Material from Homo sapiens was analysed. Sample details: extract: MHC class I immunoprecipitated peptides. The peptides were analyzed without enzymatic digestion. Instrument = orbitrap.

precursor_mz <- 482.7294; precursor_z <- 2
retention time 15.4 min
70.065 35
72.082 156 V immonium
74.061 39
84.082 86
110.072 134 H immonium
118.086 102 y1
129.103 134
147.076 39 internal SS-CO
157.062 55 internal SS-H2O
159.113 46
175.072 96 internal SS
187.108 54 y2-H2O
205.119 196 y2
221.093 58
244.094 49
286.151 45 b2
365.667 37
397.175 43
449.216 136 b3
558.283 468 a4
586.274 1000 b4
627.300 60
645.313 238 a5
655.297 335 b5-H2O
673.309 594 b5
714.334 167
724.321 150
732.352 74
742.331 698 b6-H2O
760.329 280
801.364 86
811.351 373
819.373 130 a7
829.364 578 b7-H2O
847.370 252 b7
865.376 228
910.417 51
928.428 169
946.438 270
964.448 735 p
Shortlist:
1) REYHSSSV (99%)
Formula: C40H61N13O15 | Error: +3.4 ppm | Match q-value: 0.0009 | Species: Homo sapiens | Precursor neutral mass: 963.444 Da | Stretches of unproven order: R1-E2